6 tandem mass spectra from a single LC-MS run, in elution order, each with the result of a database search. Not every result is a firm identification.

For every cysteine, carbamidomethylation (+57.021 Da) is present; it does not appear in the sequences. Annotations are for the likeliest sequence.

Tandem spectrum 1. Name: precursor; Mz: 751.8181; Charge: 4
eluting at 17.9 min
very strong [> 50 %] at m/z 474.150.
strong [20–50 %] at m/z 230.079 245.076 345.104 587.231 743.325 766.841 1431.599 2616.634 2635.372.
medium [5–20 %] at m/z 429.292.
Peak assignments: 1431.60 (y12), 766.84 (y13^2), 230.08 (b2), 345.10 (b3), 474.15 (b4), 587.23 (b5), 245.08 (int(DE))
Interpretation: NDDEIIDGEDNNQTYSQHSTDNHTNK
Certainty: 0.60

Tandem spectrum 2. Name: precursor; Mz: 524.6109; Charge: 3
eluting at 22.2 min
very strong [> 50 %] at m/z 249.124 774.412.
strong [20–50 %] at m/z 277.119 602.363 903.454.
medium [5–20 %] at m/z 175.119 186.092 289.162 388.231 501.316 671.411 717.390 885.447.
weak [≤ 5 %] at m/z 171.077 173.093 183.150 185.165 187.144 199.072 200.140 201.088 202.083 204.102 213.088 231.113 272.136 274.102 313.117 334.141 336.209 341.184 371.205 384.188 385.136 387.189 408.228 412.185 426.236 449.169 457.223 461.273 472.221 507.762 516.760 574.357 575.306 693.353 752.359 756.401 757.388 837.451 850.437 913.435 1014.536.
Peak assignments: 461.27 (y4), 574.36 (y5), 671.41 (y6), 336.21 (y6^2), 1014.54 (y9), 199.07 (b2-H2O), 313.12 (b3-H2O), 412.19 (b4-H2O), 752.36 (b7-H2O)
Interpretation: ESNVKPDMPINTVK
Certainty: 0.90
Chemical formula: C67H114N18O23S; Theoretical neutral mass: 1570.8025 Da; Backbone bonds with an ion: 4 of 13

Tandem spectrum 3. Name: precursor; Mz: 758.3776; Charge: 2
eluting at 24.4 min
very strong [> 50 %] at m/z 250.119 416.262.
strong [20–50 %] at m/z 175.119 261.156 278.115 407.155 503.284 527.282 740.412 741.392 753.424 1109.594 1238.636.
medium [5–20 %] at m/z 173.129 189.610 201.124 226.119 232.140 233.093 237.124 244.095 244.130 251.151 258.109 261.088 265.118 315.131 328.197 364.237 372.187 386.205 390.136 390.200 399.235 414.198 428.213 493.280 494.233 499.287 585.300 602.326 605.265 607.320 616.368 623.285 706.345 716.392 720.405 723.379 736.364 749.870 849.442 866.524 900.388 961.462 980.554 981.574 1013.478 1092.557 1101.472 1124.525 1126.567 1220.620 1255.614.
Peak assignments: 261.16 (y2), 390.20 (y3), 503.28 (y4), 616.37 (y5), 753.42 (y6), 866.52 (y7), 980.55 (y8), 1109.59 (y9), 1238.64 (y10), 278.12 (b2), 407.16 (b3), 900.39 (b7), 1013.48 (b8), 1126.57 (b9), 1255.61 (b10), 244.13 (y2-NH3), 372.19 (y3-H2O), 1092.56 (y9-NH3), 1220.62 (y10-H2O), 261.09 (b2-NH3), 390.14 (b3-NH3), 250.12 (a2), 749.87 (p-NH3^2), 244.10 (int(EN)), 251.15 (int(IH)), 364.24 (int(IHI)), 493.28 (int(HILE))
Interpretation: NYEENIHILENK
Certainty: 0.99
Chemical formula: C66H102N18O23; Theoretical neutral mass: 1514.7365 Da; Backbone bonds with an ion: 9 of 11

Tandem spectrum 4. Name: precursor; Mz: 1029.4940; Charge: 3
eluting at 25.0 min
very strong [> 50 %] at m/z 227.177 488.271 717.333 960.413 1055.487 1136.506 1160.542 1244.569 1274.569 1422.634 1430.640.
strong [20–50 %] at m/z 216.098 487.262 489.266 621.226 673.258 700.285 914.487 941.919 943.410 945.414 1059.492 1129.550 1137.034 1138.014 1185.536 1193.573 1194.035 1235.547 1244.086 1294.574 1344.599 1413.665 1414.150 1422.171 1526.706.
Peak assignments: 717.33 (y6), 960.41 (y8), 1059.49 (y9), 1160.54 (y10), 1274.57 (y11), 1136.51 (y19^2), 1244.09 (y21^2), 1294.57 (y22^2), 1430.64 (y25^2), 227.18 (b2), 1413.67 (b25^2), 943.41 (y8-NH3), 1235.55 (y21-NH3^2)
Interpretation: LIGTNTTNYNLDIQNHNTVNENNNNNK
Certainty: 0.90
Chemical formula: C126H200N42O49; Theoretical neutral mass: 3085.4449 Da; Backbone bonds with an ion: 10 of 26

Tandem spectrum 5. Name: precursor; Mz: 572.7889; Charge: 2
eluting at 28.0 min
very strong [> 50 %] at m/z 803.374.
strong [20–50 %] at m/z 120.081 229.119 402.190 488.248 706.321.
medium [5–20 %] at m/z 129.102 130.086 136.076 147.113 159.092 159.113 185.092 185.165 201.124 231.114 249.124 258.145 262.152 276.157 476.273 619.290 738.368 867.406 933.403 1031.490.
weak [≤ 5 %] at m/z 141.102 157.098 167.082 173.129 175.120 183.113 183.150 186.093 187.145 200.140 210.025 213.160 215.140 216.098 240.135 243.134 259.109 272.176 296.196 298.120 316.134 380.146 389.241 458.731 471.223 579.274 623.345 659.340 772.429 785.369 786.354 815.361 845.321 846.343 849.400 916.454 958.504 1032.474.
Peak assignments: 175.12 (y1), 262.15 (y2), 488.25 (y4), 619.29 (y5), 706.32 (y6), 803.37 (y7), 402.19 (y7^2), 916.45 (y8), 458.73 (y8^2), 1031.49 (y9), 229.12 (b2), 471.22 (y4-NH3), 785.37 (y7-H2O), 786.35 (y7-NH3), 201.12 (a2), 157.10 (int(PS-CO)), 167.08 (int(PS-H2O)), 185.09 (int(PS)), 298.12 (int(PSM-H2O)), 316.13 (int(PSM))
Interpretation: LDIPSMPESR
Certainty: 0.99
Chemical formula: C48H81N13O17S; Theoretical neutral mass: 1143.5594 Da; Backbone bonds with an ion: 8 of 9
Probable second peptide in the scan: EFEDFSLEK, charge 2, m/z 572.27; its peaks: 147.11 (y1), 276.16 (y2), 389.24 (y3), 476.27 (y4), 623.35 (y5), 738.37 (y6), 867.41 (y7)

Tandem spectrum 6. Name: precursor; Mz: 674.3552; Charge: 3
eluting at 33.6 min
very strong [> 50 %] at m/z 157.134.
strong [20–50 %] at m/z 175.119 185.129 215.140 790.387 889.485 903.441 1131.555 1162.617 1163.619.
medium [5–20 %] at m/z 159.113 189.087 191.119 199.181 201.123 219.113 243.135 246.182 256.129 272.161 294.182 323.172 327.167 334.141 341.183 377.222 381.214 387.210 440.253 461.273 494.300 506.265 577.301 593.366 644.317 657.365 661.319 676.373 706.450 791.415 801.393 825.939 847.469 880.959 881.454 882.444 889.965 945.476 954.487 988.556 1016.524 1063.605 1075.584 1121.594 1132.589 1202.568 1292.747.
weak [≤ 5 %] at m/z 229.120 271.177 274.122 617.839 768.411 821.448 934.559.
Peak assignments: 294.18 (y2), 381.21 (y3), 494.30 (y4), 593.37 (y5), 706.45 (y6), 934.56 (y8), 1063.61 (y9), 1292.75 (y11), 825.94 (y14^2), 889.97 (y15^2), 954.49 (y16^2), 243.14 (b2), 880.96 (y15-H2O^2), 881.45 (y15-NH3^2), 945.48 (y16-H2O^2), 215.14 (a2)
Interpretation: IEQDNETKEDLIVLSFK
Certainty: 0.99
Chemical formula: C89H145N21O32; Theoretical neutral mass: 2020.0365 Da; Backbone bonds with an ion: 11 of 16
Probable second peptide in the scan: AISSVVNVAEMVK, charge 2, m/z 673.87; its peaks: 185.13 (b2), 246.18 (y2), 272.16 (b3), 377.22 (y3), 506.27 (y4), 577.30 (y5), 676.37 (y6), 889.49 (y8), 988.56 (y9), 1075.58 (y10), 1162.62 (y11)

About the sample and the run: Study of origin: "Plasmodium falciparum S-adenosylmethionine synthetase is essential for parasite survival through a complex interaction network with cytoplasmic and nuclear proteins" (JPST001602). The sample was digested using trypsin. Tandem mass spectra were obtained by HCD.